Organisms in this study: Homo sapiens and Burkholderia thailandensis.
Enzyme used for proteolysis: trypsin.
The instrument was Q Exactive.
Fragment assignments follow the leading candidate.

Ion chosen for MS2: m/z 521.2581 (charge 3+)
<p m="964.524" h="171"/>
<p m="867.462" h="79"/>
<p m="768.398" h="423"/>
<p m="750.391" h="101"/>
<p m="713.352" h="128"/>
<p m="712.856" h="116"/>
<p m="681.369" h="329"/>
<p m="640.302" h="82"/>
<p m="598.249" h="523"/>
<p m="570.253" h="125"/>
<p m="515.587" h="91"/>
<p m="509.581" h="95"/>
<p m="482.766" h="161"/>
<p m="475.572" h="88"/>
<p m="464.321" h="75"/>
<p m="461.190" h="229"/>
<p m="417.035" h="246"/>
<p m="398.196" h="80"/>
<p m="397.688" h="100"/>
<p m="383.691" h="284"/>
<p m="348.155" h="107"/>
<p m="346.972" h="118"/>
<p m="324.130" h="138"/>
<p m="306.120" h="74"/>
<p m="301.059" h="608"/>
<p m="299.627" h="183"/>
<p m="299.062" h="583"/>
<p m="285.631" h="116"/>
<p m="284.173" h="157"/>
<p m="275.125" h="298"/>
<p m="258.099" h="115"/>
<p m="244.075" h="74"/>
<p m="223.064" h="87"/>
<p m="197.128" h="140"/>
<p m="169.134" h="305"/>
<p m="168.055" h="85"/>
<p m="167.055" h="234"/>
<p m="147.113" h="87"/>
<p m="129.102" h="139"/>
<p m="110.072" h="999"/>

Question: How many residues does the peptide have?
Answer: Residue count: 14.

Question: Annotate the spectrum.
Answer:
  110.072 imm(H)
  129.102 y1-H2O
  147.113 y1
  169.134 internal PV-CO
  197.128 internal PV
  275.125 b2
  284.173 y2
  299.627 b5++
  306.120 internal HGE-H2O
  324.130 internal HGE
  348.155 b6++
  397.688 b7++
  461.190 b4
  475.572 y13+++
  482.766 y9++
  515.587 p-NH3+++
  570.253 a5
  598.249 b5
  681.369 y6
  712.856 y13++
  713.352 y13++ iso1
  750.391 y7-H2O
  768.398 y7
  867.462 y8
  964.524 y9

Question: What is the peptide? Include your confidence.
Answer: HHGEHPVSPQTAHK (99%)